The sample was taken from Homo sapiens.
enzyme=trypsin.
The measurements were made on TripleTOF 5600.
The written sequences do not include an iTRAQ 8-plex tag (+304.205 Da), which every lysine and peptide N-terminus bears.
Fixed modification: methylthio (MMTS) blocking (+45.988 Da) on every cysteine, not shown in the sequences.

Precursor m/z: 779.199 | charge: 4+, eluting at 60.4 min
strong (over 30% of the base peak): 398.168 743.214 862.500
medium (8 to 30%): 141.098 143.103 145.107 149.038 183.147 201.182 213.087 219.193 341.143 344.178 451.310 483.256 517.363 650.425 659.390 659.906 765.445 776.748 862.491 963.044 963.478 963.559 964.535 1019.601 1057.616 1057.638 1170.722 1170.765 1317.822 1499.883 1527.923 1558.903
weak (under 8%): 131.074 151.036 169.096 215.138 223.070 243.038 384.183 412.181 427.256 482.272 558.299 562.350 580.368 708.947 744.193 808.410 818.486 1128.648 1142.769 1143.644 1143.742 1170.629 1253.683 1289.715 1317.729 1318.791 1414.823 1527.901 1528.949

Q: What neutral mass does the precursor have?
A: Evaluating 4 × (m/z − 1.00728) gives 3112.767 Da.

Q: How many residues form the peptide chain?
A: Its length is 24 residues.

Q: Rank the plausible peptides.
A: ERPISLGIFPLPAGDGLLTPDAQK 0.99

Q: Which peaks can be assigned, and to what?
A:
mz,ion
398.168,PAGDG internal
1527.923,b11
659.390,b9++
451.310,y1
341.143,PAGD internal
963.559,y6
650.425,y3
1170.722,b8
862.491,y5
963.044,b16++
1057.638,b7
765.445,y4
1019.601,b17++
1414.823,b10
412.181,PDAQ internal
482.272,y6++
562.350,y2-NH3

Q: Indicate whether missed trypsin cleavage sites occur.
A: None.

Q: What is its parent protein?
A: C-Jun-amino-terminal kinase-interacting protein 4 (SPAG9, O60271), residues 199 to 222.

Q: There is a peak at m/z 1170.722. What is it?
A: The peak at m/z 1170.722 comes from b8, that is, the first 8 residues (ERPISLGI), charge 1+.